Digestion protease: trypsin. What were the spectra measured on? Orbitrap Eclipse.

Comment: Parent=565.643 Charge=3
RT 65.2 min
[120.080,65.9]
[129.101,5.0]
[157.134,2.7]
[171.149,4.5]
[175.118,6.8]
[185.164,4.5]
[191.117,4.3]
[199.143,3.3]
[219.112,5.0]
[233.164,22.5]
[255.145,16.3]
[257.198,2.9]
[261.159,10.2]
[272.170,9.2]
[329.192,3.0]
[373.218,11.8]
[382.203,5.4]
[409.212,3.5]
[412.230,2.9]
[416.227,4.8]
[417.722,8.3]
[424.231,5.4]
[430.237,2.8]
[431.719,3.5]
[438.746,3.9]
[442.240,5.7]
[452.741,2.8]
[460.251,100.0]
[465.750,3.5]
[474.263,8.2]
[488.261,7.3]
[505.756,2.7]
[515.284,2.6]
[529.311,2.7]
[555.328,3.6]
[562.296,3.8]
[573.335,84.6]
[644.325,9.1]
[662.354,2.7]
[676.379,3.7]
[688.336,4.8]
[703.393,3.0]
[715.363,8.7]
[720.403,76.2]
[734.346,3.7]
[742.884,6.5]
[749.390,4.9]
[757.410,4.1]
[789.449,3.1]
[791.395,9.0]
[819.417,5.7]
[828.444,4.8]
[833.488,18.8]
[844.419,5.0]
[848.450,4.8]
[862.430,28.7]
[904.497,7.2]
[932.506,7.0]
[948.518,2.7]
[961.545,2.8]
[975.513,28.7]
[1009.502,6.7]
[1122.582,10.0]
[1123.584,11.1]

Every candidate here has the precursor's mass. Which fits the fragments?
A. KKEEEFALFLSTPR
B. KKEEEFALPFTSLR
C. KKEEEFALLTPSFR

It's A: KKEEEFALFLSTPR.

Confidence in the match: secure
Labelled peaks: 175.118 [y1], 272.170 [y2], 373.218 [y3], 460.251 [y4], 573.335 [y5], 720.403 [y6], 833.488 [y7], 257.198 [b2], 129.101 [b2++], 515.284 [b4], 644.325 [b5], 791.395 [b6], 862.430 [b7], 431.719 [b7++], 975.513 [b8], 488.261 [b8++], 1122.582 [b9], 255.145 [y2-NH3], 442.240 [y4-H2O], 555.328 [y5-H2O], 844.419 [b7-H2O], 191.117 [int. FA-CO], 219.112 [int. FA], 233.164 [int. LF-CO], 261.159 [int. LF], 120.080 [imm(F)], 1123.584 [b9 13C]